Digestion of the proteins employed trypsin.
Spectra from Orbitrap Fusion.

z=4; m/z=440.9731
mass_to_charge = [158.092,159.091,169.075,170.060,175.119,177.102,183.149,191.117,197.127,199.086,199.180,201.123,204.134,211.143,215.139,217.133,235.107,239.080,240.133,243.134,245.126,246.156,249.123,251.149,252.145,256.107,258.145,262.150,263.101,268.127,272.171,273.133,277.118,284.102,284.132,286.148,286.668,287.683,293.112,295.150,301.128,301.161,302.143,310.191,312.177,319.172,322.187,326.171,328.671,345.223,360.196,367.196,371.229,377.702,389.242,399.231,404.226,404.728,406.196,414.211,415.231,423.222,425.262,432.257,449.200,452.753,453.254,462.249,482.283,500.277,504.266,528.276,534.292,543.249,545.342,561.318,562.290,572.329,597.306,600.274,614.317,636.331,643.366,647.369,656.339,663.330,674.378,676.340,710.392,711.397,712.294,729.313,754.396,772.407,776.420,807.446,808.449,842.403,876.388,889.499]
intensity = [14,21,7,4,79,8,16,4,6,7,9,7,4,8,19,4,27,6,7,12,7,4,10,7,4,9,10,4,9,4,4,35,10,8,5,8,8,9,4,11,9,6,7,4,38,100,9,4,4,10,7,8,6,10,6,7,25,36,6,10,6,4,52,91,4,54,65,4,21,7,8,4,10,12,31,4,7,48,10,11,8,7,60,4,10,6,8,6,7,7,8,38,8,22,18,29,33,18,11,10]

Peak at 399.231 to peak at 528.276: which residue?
The gap comes to 129.045. The residue that fits is glutamate (E), residue mass 129.043.

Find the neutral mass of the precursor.
That works out to 1759.863 Da: (m/z − 1.00728) × 4.

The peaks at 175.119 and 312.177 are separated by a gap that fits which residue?
Gap of 137.058 observed, consistent with residue mass 137.059 for histidine (H).

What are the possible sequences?
LEREQADFEAFLHR
ID confidence: 99%

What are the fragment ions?
y1 (175.119), y2 (312.177), y3 (425.262), y4 (572.329), y4^2+ (286.668), y5 (643.366), y5^2+ (322.187), y6 (772.407), y6^3+ (258.145), b2 (243.134), b3 (399.231), b4 (528.276), b5 (656.339), b5^2+ (328.671), b7 (842.403), y1-NH3 (158.092), y2-NH3 (295.150), y6-H2O (754.396), y6-H2O^2+ (377.702), b3-H2O^2+ (191.117), a2 (215.139), internal EREQ (543.249)
Probably co-isolated: NWLPPLDHVAR/3 at m/z 439.91, with y2 (246.156), b2 (301.128), y3 (345.223), b3 (414.211), y4 (482.283), y5 (597.306), y6 (710.392), y7 (807.446)